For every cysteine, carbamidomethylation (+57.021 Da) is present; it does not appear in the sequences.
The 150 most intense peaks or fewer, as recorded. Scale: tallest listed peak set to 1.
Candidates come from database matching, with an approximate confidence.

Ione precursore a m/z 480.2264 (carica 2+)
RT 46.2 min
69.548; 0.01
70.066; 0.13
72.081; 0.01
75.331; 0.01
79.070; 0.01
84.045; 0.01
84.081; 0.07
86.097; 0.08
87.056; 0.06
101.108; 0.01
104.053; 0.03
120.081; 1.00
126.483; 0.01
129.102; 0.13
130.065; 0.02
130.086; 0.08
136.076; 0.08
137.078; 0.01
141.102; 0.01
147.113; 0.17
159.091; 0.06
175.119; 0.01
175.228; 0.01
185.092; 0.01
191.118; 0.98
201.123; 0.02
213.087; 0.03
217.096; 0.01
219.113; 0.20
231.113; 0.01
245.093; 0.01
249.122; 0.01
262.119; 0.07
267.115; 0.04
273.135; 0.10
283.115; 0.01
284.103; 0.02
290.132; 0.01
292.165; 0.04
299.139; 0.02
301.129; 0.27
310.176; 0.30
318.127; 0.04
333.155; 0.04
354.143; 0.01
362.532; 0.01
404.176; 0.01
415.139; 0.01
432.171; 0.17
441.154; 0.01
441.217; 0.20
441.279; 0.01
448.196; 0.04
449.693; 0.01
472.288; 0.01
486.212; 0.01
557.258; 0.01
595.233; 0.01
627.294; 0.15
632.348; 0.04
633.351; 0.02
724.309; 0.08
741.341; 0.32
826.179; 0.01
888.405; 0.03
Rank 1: AFNWMYK (confidence 0.99)
Precursor mass error: +1.2 ppm
Bonds covered: 6 of 6
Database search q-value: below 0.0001
Neutral mass: 958.438 Da
What each peak is: immonium K-17 at 84.081, immonium N at 87.056, immonium K at 101.108, immonium M at 104.053, immonium F at 120.081, y1-18 at 129.102, y1-17 at 130.086, immonium Y at 136.076, immonium Y isotope at 137.078, y1 at 147.113, immonium W at 159.091, a2 at 191.118, b2 at 219.113, internal FN at 262.119, internal NW-28 at 273.135, internal WM-28 at 290.132, y2-18 at 292.165, internal NW at 301.129, y2 at 310.176, internal WM at 318.127, b3 at 333.155, internal NWM at 432.171, y3 at 441.217, internal FNW at 448.196, internal NWMY at 595.233, y4 at 627.294, y5-17 at 724.309, y5 at 741.341, y6 at 888.405

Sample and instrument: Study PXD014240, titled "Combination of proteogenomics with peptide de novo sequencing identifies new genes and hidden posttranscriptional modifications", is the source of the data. This sample is of Sordaria macrospora origin. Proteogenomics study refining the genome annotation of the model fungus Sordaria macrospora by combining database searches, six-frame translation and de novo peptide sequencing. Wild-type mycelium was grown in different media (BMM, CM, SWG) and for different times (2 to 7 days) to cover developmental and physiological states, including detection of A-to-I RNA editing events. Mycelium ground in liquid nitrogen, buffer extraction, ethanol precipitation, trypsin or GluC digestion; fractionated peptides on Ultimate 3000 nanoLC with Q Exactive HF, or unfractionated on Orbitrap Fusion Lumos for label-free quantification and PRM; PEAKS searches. Recorded for this sample: strain: R19027 (wild type); genotype: wild type; genome: PRJNA391581; material: mycelium; time: 7 days; medium: BMM liquid medium; method: trypsin digestion, pH 8. Peptides were generated by digestion with trypsin.